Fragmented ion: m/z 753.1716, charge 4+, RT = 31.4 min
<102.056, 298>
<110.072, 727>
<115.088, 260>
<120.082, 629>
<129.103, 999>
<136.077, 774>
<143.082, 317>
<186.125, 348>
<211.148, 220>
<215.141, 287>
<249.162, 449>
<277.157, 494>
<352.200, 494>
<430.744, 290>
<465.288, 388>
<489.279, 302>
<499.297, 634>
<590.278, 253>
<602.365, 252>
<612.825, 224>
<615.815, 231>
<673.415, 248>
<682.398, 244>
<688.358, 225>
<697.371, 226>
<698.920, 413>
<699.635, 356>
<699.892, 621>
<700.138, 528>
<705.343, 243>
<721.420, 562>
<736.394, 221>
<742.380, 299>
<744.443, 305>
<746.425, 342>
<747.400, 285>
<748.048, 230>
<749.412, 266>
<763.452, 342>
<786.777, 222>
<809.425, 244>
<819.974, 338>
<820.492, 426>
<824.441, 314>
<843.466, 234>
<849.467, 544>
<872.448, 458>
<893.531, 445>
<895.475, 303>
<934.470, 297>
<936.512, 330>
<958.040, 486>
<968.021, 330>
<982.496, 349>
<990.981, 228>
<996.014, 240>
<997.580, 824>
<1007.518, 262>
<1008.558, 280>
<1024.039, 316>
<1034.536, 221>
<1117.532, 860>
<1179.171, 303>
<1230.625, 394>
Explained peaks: [(997.580, "y10"), (110.072, "immonium H"), (499.297, "y10++"), (120.082, "immonium F"), (699.892, "y28++++ 13C"), (700.138, "y28++++ 13C2"), (352.200, "b3"), (958.040, "y18++"), (893.531, "y17++"), (698.920, "y14++"), (465.288, "b4"), (699.635, "y28++++"), (982.496, "b11"), (763.452, "y15++"), (819.974, "y16++"), (824.441, "b9"), (744.443, "y7"), (1179.171, "y24++"), (895.475, "b10"), (489.279, "y4"), (102.056, "immonium E"), (215.141, "b2"), (749.412, "b8-H2O"), (602.365, "y5"), (673.415, "y6"), (612.825, "b13++")]
Proposed sequence: ITHISTGGGASLEFLEGKTLPGVAALKDRA
Probability: 99%
Molecular formula: C133H221N37O42
Theoretical neutral mass: 3008.6295 Da
Bonds covered: 17 of 29
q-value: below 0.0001
Organism: Acididesulfobacillus acetoxydans
Measured neutral mass: 3008.657 Da
Order not shown by the fragments: I1-T2, S5-T6, G17-L20, P21-V23, K27-A30

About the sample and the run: Sample origin: Acididesulfobacillus acetoxydans. Conditions of this sample: strain: DSM 29876; material: cells; medium: anoxic basal medium with glycerol and yeast extract; time: mid-exponential phase; treatment: nitrate as electron acceptor (20 mM nitrate). For digestion, trypsin was used. Fragment spectra were generated by HCD and measured on Orbitrap Exploris 480.